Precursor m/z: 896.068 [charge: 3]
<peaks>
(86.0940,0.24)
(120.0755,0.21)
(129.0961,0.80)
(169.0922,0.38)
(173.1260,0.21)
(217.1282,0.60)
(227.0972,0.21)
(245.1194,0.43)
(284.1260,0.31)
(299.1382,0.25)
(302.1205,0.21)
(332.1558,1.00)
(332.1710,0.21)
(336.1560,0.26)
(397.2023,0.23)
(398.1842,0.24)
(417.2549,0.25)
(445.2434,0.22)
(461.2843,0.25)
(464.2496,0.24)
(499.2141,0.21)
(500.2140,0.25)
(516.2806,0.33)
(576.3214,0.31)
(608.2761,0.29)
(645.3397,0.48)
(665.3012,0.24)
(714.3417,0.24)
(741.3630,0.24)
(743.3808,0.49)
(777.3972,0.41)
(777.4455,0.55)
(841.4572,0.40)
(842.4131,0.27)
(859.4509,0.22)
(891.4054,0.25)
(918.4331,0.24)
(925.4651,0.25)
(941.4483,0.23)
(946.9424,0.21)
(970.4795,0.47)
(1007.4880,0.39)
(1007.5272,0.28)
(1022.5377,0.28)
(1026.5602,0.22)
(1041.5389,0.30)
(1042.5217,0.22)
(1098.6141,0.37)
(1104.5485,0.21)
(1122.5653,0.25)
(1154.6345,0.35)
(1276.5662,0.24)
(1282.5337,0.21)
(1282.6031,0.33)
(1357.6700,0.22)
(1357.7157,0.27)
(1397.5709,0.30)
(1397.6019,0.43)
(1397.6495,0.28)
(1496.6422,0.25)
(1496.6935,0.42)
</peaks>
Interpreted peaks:
86.0940 → imm(L/I)
284.1260 → b3
461.2843 → y3
500.2140 → b5-H2O
576.3214 → y4
665.3012 → b6
918.4331 → y15++
946.9424 → y16++
1007.4880 → y8
1282.5337 → y10
1397.5709 → y11
1496.6422 → y12
Top hit: ADPFSFEGPEIVDC(+57.02)DGC(+57.02)TIDWKK
Certainty: 0.90
Modifications: carbamidomethylation on C14 and carbamidomethylation on C17
Molecular formula: C118H172N28O40S2
Theoretical neutral mass: 2685.1727 Da
Share of listed intensity explained: 17%
Bond coverage: 10 of 22
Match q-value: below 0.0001
From protein: Nucleosome assembly protein 1-like 4 (NAP1L4, Q99733)
Protein positions: 234-256
Protein's organism: Homo sapiens
Order taken from the database: A1-P3, F4-F6, P9-I11, C14-D15, G16-I19, W21-K23

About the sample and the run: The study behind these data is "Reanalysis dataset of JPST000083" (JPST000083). The biological source of the sample is Homo sapiens. Experimental condition: strain: 414C2 induced pluripotent stem cell line; material: cells. Protease: trypsin. These spectra were measured on TripleTOF 5600.